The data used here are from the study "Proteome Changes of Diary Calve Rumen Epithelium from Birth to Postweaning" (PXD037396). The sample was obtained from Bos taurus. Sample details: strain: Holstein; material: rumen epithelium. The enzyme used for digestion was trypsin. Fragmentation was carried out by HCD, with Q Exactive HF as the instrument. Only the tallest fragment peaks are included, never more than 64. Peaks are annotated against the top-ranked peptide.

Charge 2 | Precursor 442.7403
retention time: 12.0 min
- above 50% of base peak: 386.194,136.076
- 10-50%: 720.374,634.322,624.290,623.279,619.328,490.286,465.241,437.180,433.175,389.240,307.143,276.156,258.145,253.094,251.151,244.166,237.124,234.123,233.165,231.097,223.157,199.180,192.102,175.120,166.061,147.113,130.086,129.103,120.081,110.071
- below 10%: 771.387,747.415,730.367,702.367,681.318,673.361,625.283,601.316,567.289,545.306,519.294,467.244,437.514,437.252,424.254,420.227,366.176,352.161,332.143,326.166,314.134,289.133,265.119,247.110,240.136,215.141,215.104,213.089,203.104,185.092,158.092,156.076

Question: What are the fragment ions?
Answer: 147.113 y1, 307.143 y2, 420.227 y3, 519.294 y4, 634.322 y5, 771.387 y6, 386.194 y6(2+), 251.151 b2, 366.176 b3, 465.241 b4, 129.103 y1-18, 130.086 y1-17, 289.133 y2-18, 223.157 a2, 437.252 a4, 352.161 internal HDV, 110.071 H immonium

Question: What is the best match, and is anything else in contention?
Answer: {"IHDVLC[Carbamidomethyl]K": "90%"}
Looks chimeric with: YTETLEK, charge 2, m/z 442.22; its peaks: 265.119 b2, 276.156 y2, 389.240 y3, 490.286 y4, 619.328 y5, 720.374 y6